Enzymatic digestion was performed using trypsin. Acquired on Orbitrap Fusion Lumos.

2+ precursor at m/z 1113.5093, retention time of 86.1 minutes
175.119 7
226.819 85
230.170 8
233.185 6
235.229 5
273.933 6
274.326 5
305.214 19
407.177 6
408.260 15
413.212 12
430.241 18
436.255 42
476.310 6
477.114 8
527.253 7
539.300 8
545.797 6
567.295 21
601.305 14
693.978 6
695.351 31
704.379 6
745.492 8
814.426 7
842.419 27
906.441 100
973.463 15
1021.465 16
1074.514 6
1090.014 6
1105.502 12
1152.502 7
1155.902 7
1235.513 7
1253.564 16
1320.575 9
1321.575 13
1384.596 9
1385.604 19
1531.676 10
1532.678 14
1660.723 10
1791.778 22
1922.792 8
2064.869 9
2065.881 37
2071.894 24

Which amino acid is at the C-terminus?
Arginine (R)

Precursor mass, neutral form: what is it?
Neutral mass = 2 × (m/z − 1.00728) = 2225.004 Da.

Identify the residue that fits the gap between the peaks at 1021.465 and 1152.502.
Spacing 131.037 -> methionine (M), residue mass 131.040.

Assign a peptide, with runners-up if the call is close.
[TMTpro]-MMQFMTMDGTFGNPASR - 0.99

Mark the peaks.
906.44 (y(9)) | 436.26 (b(1)) | 695.35 (b(3)) | 842.42 (b(4)) | 567.30 (b(2)) | 305.21 (whole tag) | 430.24 (y(4)) | 1021.47 (y(10)) | 1253.56 (y(12)) | 973.46 (b(5)) | 408.26 (a(1)) | 1532.68 (y(14)+i) | 601.31 (y(6)) | 1321.58 (b(8)+i) | 413.21 (y(4)-NH3) | 1531.68 (y(14)) | 1320.58 (b(8)) | 1384.60 (y(13)) | 539.30 (a(2)) | 1152.50 (y(11)) | 527.25 (y(5)-NH3) | 175.12 (y(1)) | 814.43 (a(4)) | 1074.51 (b(6)) | 407.18 (int(MQF))

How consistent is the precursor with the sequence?
Calculation gives m/z 1113.5104, hence an error of -1.0 ppm.

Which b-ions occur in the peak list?
b1, b2, b3, b4, b5, b6 and b8.

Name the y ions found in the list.
y1, y4, y6, y9, y10, y11, y12, y13 and y14.